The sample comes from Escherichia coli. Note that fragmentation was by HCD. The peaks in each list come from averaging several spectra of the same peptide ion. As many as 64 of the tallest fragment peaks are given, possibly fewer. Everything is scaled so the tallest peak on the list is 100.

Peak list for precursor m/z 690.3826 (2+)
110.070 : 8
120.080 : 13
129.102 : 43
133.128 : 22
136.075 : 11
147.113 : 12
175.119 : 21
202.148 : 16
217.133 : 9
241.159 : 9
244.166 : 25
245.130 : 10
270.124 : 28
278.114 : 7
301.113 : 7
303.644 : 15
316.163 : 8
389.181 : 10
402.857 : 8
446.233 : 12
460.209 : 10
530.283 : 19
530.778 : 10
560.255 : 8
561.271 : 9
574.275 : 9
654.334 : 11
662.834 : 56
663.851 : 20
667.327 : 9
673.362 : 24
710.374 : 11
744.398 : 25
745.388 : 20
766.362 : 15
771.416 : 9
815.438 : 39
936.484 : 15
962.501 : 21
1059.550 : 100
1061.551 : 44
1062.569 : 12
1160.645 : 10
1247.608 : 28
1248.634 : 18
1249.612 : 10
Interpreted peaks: {"1059.550": "y10", "815.438": "y8", "744.398": "y7", "673.362": "y6", "962.501": "y9", "175.119": "y1", "530.283": "y10^2", "202.148": "b2-H2O", "120.080": "immonium F", "446.233": "y4", "530.778": "y10^2 iso1", "316.163": "PFA internal"}
Leading candidate: K[Label:2H(4)]STPFAAQVAAER (confidence 99%)
Formula: C60H94[2H]4N18O19 | Explained intensity: 36% | Source protein: Small ribosomal subunit protein uS11 (rpsK, P0A7R9) | Species: Escherichia coli | Stretches of unproven order: K1-T3, Q8-V9, A10-E12